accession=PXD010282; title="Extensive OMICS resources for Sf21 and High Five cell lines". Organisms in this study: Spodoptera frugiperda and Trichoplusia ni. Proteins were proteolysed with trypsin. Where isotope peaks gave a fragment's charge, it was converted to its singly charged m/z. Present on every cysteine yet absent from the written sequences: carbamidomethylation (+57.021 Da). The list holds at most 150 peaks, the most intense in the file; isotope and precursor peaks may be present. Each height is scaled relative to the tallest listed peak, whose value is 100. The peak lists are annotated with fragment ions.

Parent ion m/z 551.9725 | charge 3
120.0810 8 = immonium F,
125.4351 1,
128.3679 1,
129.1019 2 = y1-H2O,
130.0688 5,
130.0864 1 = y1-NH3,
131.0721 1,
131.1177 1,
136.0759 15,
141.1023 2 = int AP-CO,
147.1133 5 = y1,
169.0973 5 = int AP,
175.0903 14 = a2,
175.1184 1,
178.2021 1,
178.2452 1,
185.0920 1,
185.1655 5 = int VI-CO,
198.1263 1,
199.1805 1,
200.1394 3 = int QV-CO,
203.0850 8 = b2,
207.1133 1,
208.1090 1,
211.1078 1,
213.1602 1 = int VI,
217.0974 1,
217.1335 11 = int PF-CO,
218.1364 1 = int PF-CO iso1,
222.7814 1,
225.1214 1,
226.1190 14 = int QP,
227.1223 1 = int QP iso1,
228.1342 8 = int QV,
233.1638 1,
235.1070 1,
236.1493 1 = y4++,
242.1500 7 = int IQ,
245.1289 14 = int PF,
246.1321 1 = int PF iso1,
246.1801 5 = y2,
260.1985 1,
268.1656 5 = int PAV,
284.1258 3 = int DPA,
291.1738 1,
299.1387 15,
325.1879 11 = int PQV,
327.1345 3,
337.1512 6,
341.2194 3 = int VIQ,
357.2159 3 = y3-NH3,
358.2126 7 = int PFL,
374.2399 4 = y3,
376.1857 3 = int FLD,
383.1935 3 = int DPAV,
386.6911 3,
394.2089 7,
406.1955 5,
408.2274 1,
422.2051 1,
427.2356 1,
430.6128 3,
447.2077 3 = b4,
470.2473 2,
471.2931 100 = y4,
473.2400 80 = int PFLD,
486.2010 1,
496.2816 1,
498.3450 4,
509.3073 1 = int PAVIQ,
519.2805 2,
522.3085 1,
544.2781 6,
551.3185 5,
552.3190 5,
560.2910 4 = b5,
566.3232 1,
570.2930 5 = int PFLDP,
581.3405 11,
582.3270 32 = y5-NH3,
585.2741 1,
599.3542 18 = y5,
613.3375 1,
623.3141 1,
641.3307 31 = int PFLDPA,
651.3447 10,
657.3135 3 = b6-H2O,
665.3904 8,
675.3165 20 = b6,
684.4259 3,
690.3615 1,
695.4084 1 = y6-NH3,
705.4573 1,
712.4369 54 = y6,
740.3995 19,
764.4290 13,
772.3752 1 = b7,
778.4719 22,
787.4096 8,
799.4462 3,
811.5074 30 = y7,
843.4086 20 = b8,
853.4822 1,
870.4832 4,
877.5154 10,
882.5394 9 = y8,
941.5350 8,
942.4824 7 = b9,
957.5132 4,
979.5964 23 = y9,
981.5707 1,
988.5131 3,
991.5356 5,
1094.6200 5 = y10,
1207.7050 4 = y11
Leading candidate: MAPFLDPAVIQPQVK
ID confidence: 99%
Modified residues: none
Precursor mass error: -0.2 ppm
Matched intensity: 71%
Bond coverage: 12 of 14
Observed mass: 1652.896 Da